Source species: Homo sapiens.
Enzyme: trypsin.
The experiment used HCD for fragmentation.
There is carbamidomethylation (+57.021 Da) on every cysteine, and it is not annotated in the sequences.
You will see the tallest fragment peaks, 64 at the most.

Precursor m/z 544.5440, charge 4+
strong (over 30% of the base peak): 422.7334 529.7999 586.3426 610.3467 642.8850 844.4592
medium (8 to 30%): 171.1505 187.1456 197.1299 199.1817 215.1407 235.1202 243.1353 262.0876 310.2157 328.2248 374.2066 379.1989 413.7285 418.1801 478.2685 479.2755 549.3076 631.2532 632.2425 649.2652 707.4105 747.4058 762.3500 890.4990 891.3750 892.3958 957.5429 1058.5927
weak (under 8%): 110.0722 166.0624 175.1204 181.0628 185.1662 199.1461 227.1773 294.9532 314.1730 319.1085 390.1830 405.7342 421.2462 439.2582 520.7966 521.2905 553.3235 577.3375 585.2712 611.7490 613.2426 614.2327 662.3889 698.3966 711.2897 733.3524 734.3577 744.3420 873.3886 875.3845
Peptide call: NM(+15.99)GVSSGLELITLPHGHQLR
Posterior probability: 0.99
PTMs: oxidation on M2 | Molecular formula: C93H155N29O29S | Monoisotopic mass: 2174.1266 Da | Intensity explained: 79% | Protein: Breast cancer anti-estrogen resistance protein 3 (BCAR3, O75815) | Position in protein: 576-595 | Organism: Homo sapiens | Observed mass: 2174.147 Da | Residues whose order the peaks leave open: N1-M2, S5-G7, H17-L19
Explained peaks:
175.12 y(1)+
553.32 y(4)+
610.35 y(5)+
747.41 y(6)+
374.21 y(6)++
844.46 y(7)+
422.73 y(7)++
957.54 y(8)+
479.28 y(8)++
1058.59 y(9)+
529.80 y(9)++
586.34 y(10)++
642.89 y(11)++
707.41 y(12)++
262.09 b(2)+
319.11 b(3)+
418.18 b(4)+
649.27 b(7)+
762.35 b(8)+
520.80 y(9)-H2O++
521.29 y(9)-NH3++
577.34 y(10)-H2O++
698.40 y(12)-H2O++
631.25 b(7)-H2O+
632.24 b(7)-NH3+
744.34 b(8)-H2O+
873.39 b(9)-H2O+
390.18 a(4)+
734.36 a(8)+
187.15 internal IT-CO
197.13 internal IT-H2O
199.18 internal LI-CO
215.14 internal IT
227.18 internal LI
235.12 internal PH
243.14 internal LE
310.22 internal LIT-H2O
328.22 internal LIT
110.07 imm. H